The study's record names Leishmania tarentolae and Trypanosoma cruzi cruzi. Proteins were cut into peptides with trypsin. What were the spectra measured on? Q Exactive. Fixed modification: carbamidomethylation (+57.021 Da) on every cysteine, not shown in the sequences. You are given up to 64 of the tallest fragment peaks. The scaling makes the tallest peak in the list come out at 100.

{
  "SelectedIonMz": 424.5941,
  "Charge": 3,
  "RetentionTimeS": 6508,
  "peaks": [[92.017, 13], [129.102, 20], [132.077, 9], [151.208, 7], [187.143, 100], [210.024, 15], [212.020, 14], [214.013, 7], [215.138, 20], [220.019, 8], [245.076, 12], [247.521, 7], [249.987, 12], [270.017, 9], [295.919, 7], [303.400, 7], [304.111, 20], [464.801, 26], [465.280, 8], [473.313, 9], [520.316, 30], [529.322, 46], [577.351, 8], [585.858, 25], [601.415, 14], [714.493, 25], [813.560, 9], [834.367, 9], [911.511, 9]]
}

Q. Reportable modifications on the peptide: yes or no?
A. No reportable modification.

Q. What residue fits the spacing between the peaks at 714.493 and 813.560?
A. A difference of 99.067 is observed; it matches valine (V), residue mass 99.068.

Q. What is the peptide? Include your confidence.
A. TLEDVLKRLGK
Probability correct: 99%
Competing matches: -

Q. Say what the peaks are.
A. 129.102 (y1-H2O), 187.143 (a2), 215.138 (b2), 245.076 (int. ED), 464.801 (y8²⁺), 473.313 (y4), 520.316 (y9-H2O²⁺), 529.322 (y9²⁺), 577.351 (y10-NH3²⁺), 585.858 (y10²⁺), 601.415 (y5), 714.493 (y6), 813.560 (y7)

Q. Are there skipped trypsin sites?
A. The sequence shows 2: after K7 and R8.

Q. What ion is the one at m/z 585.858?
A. The signal at m/z 585.858 corresponds to y10²⁺, namely the last 10 residues (LEDVLKRLGK), charge 2+.

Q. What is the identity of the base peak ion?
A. The peak at m/z 187.143 belongs to a2, i.e. the first 2 residues (TL), charge 1+, minus CO.

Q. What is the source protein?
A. Small ribosomal subunit protein uS5 C-terminal domain-containing protein (ECC02_001839, A0A7J6YEQ9, Trypanosoma cruzi), residues 394 to 404; it is shared, with other genes numbering 2.